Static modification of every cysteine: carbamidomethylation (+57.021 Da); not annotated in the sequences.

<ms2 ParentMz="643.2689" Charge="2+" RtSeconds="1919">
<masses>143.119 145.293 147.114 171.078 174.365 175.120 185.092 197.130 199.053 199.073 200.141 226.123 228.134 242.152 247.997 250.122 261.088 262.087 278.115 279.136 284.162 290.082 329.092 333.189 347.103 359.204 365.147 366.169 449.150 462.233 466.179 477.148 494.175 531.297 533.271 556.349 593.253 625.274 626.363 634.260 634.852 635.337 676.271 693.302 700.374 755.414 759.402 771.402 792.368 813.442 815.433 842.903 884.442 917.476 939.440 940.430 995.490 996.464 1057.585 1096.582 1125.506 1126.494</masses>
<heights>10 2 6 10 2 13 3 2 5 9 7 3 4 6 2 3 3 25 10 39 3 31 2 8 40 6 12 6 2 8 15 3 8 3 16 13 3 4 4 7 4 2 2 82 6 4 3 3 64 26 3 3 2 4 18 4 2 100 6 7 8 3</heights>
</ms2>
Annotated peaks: 175.120 = y_1, 333.189 = y_3, 462.233 = y_4, 533.271 = y_5, 693.302 = y_6, 792.368 = y_7, 939.440 = y_8, 996.464 = y_9, 1125.506 = y_10, 290.082 = b_2, 347.103 = b_3, 494.175 = b_4, 676.271 = y_6-NH3, 329.092 = b_3-H2O, 262.087 = a_2, 466.179 = a_4
Best hit: CEGFVCAQ[Deamidated]TGR
Est. probability: 0.99
Molecular formula: C51H80N16O19S2
Theoretical neutral mass: 1284.5227 Da
Precursor error: +0.4 ppm
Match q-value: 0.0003
Organism: Homo sapiens
Precursor neutral mass: 1284.523 Da
Residues whose order the peaks leave open: T9-G10

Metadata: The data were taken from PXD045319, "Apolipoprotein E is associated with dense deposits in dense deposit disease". Species sampled: Homo sapiens. Conditions of this sample: material: laser-microdissected glomeruli (FFPE kidney biopsy); clinical group: dense deposit disease. For digestion, trypsin was used.